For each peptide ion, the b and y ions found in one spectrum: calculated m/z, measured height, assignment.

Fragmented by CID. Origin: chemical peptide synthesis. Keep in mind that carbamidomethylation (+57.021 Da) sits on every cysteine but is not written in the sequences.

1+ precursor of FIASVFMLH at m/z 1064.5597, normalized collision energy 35
332.197 3 b3
400.201 33 y3
419.229 4 b4
518.297 24 b5
547.270 77 y4
646.338 18 y5
665.366 52 b6
733.370 86 y6
796.406 74 b7
804.407 72 y7
909.490 100 b8
917.491 39 y8

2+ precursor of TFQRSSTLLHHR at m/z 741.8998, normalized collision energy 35
249.123 2 b2
312.178 18 y2
354.177 4 b6^2
377.182 3 b3
388.730 2 y6^2
432.246 9 y7^2
449.237 27 y3
461.243 1 b8^2
533.283 16 b4
553.812 8 y9^2
562.321 22 y4
586.315 12 b10^2
617.842 7 y10^2
620.315 8 b5
654.844 33 b11^2
675.405 15 y5
691.376 14 y11^2
707.347 9 b6
776.453 12 y6
808.395 4 b7
863.485 22 y7
921.479 15 b8
950.517 55 y8
1034.563 41 b9
1106.618 3 y9
1171.622 60 b10
1234.676 1 y10
1308.681 100 b11

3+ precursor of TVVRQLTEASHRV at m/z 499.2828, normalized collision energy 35
201.123 7 b2
206.127 2 y3^2
249.643 3 y4^2
274.187 3 y2
285.161 6 y5^2
292.679 1 b5^2
300.192 1 b3
349.221 4 b6^2
349.683 4 y6^2
400.206 10 y7^2
411.246 11 y3
456.293 3 b4
464.267 7 b8^2
498.278 1 y4
520.778 1 y9^2
543.301 2 b10^2
569.315 21 y5
584.352 4 b5
598.828 12 y10^2
611.831 1 b11^2
648.363 100 y11^2
689.881 3 b12^2
697.436 11 b6
697.897 11 y12^2
698.358 25 y6
798.483 6 b7
799.406 9 y7
912.490 1 y8
927.526 5 b8
998.563 1 b9
1040.548 1 y9
1085.595 1 b10

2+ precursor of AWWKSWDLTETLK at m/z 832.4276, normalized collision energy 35
258.124 5 b2
260.197 1 y2
352.713 1 y6^2
361.245 4 y3
410.227 1 y7^2
423.208 1 b6^2
444.203 7 b3
480.722 1 b7^2
490.287 4 y4
503.266 1 y8^2
537.264 1 b8^2
546.782 1 y9^2
572.298 3 b4
591.335 7 y5
610.830 8 y10^2
652.309 1 b10^2
659.330 8 b5
702.833 2 b11^2
703.869 38 y11^2
704.419 49 y6
759.375 1 b12^2
796.909 9 y12^2
819.446 16 y7
845.409 2 b6
960.436 15 b7
1005.525 29 y8
1073.520 5 b8
1092.557 100 y9
1174.568 3 b9
1220.652 29 y10
1303.611 4 b10
1404.658 3 b11
1406.731 12 y11
1517.742 5 b12

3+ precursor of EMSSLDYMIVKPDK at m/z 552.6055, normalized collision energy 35
180.100 1 y3^2
244.147 3 y4^2
261.090 2 b2
262.140 1 y2
293.682 1 y5^2
348.122 1 b3
350.224 4 y6^2
359.193 8 y3
415.744 9 y7^2
435.154 1 b4
487.287 5 y4
548.238 1 b5
554.789 2 y9^2
586.356 10 y5
611.331 98 y10^2
649.312 1 b11^2
654.847 67 y11^2
663.265 1 b6
698.363 100 y12^2
699.440 34 y6
755.352 1 b13^2
763.883 3 y13^2
826.329 1 b7
830.480 6 y7
957.369 1 b8
993.544 1 y8
1070.453 1 b9
1108.571 1 y9
1169.522 1 b10
1297.617 1 b11

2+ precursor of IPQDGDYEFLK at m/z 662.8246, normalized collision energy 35
211.144 1 b2
260.197 1 y2
339.203 1 b3
350.189 1 y5^2
407.265 2 y3
407.703 2 y6^2
436.213 1 y7^2
454.230 2 b4
511.251 1 b5
536.308 1 y4
557.756 3 y9^2
606.283 100 y10^2
626.278 3 b6
699.371 6 y5
789.341 1 b7
814.398 1 y6
871.420 5 y7
918.384 2 b8
986.447 9 y8
1065.452 2 b9
1114.505 7 y9
1178.536 2 b10
1211.558 2 y10

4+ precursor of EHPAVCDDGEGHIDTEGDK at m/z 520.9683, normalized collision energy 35
218.103 1 b4^2
224.606 1 y4^2
262.140 1 y2
267.109 7 b2
267.637 7 b5^2
275.129 1 y5^2
305.479 1 y8^3
319.161 1 y3
347.652 20 b6^2
364.162 1 b3
367.500 1 y10^3
386.507 2 y11^3
389.185 1 y7^2
405.166 11 b7^2
424.849 3 y12^3
435.199 10 b4
435.504 10 b12^3
448.204 1 y4
457.714 3 y8^2
462.679 26 b8^2
463.192 26 y13^3
473.198 2 b13^3
486.225 10 y9^2
491.190 3 b9^2
516.535 1 y14^3
534.267 23 b5
545.223 1 b15^3
549.558 6 y15^3
550.746 9 y10^2
555.711 3 b10^2
573.237 1 y16^3
579.257 48 y11^2
584.222 1 b11^2
588.237 1 b16^3
605.588 9 y17^3
636.771 39 y12^2
651.274 1 y18^3
652.752 1 b12^2
664.278 3 y6
694.284 100 y13^2
694.298 100 b6
709.294 1 b13^2
766.807 19 b14^2
774.299 26 y14^2
777.362 2 y7
809.325 1 b7
817.331 1 b15^2
823.834 1 y15^2
910.363 1 b17^2
914.421 1 y8
924.352 1 b8
971.443 1 y9
981.373 1 b9
1157.507 1 y11

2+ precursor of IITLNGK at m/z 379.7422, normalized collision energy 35
147.113 1 y1
204.134 1 y2
216.134 1 y4^2
227.175 34 b2
266.658 1 y5^2
318.177 1 y3
323.200 1 y6^2
328.223 2 b3
431.261 3 y4
441.307 1 b4
532.309 100 y5
555.350 1 b5
612.372 1 b6
645.393 4 y6

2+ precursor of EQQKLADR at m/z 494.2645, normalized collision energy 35
175.119 41 y1
258.108 13 b2
290.146 10 y2
314.177 1 b5^2
349.695 1 b6^2
361.183 43 y3
365.714 9 y6^2
386.167 5 b3
429.743 22 y7^2
474.267 100 y4
514.262 7 b4
602.362 36 y5
627.346 25 b5
698.383 4 b6
730.421 40 y6
813.410 40 b7
858.479 3 y7

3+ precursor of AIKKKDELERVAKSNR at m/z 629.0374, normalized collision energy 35
185.128 1 b2
221.163 1 b4^2
288.167 1 y5^2
289.162 1 y2
313.223 1 b3
337.701 1 y6^2
376.194 1 y3
407.245 1 b7^2
415.751 5 y7^2
441.318 3 b4
463.787 1 b8^2
480.273 1 y8^2
504.289 2 y4
528.308 2 b9^2
569.413 3 b5
575.326 3 y5
601.336 31 y10^2
606.359 4 b10^2
655.893 3 b11^2
658.849 19 y11^2
674.394 4 y6
684.440 8 b6
691.412 3 b12^2
722.897 87 y12^2
755.459 3 b13^2
786.944 100 y13^2
798.975 1 b14^2
813.483 4 b7
830.495 1 y7
850.992 43 y14^2
855.997 6 b15^2
907.534 1 y15^2
926.567 1 b8
959.538 1 y8
1055.609 1 b9
1072.622 1 y9
1201.665 1 y10
1211.711 1 b10
1310.779 1 b11
1316.692 1 y11
1381.816 1 b12
1444.787 1 y12
1509.911 1 b13

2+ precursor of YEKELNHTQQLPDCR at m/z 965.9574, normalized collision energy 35
335.150 100 y2
421.208 2 b3
450.177 3 y3
508.246 2 b8^2
547.229 63 y4
550.251 14 b4
572.275 3 b9^2
634.794 1 y10^2
660.313 32 y5
663.335 11 b5
691.336 3 y11^2
741.373 1 b12^2
755.857 15 y12^2
777.378 11 b6
788.372 20 y6
819.904 57 y13^2
878.902 5 b14^2
884.426 6 y14^2
914.437 30 b7
916.431 27 y7
1015.484 12 b8
1017.478 46 y8
1143.543 14 b9
1154.537 44 y9
1268.580 43 y10
1271.601 24 b10
1381.664 26 y11
1384.686 75 b11
1481.738 2 b12
1510.707 7 y12
1596.765 92 b13
1638.802 1 y13
1756.796 3 b14

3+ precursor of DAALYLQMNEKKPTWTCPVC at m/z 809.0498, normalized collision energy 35
258.108 2 b3
278.117 2 y2
371.193 3 b4
375.170 28 y3
534.256 6 b5
535.200 15 y4
636.248 8 y5
639.313 3 b11^2
647.340 13 b6
703.334 19 y11^2
703.361 19 b12^2
751.887 100 b13^2
760.355 7 y12^2
775.398 10 b7
802.411 1 b14^2
822.327 4 y6
825.875 5 y13^2
889.905 4 y14^2
895.451 25 b15^2
906.439 5 b8
923.375 5 y7
945.975 38 b16^2
946.447 38 y15^2
1020.428 14 y8
1020.482 14 b9
1027.979 42 y16^2
1074.516 3 b18^2
1084.521 11 y17^2
1148.523 2 y9
1149.525 6 b10
1155.558 1 y19^2
1276.618 2 y10
1277.620 4 b11
1405.660 2 y11
1405.714 2 b12
1502.767 1 b13
1519.703 1 y12
1603.815 1 b14
1891.886 1 y15

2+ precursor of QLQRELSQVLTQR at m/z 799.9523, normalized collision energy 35
242.150 2 b2
303.178 9 y2
370.208 14 b3
384.722 2 b6^2
404.225 33 y3
416.238 2 y7^2
428.238 7 b7^2
492.267 16 b8^2
517.309 49 y4
526.310 18 b4
537.301 2 y9^2
541.801 14 b9^2
598.343 11 b10^2
615.352 19 y10^2
616.378 43 y5
648.867 7 b11^2
655.352 34 b5
679.381 26 y11^2
712.896 7 b12^2
735.923 27 y12^2
744.436 38 y6
768.436 72 b6
831.468 94 y7
855.468 17 b7
944.552 100 y8
983.527 43 b8
1073.595 100 y9
1082.595 67 b9
1195.679 87 b10
1229.696 2 y10
1296.727 26 b11
1357.755 2 y11
1424.786 61 b12
1470.839 2 y12

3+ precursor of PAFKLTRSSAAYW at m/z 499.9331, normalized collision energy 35
169.097 5 b2
205.097 100 y1
279.176 1 b5^2
316.166 3 b3
329.700 1 b6^2
368.160 46 y2
407.750 3 b7^2
439.198 2 y3
444.261 2 b4
451.266 1 b8^2
494.782 1 b9^2
510.235 1 y4
557.345 6 b5
591.817 1 y10^2
597.267 1 y5
665.351 10 y11^2
700.870 5 y12^2
814.493 3 b7
840.400 1 y7
901.525 1 b8
941.448 1 y8
988.557 1 b9
1054.532 1 y9
1059.595 1 b10
1130.632 2 b11
1182.627 1 y10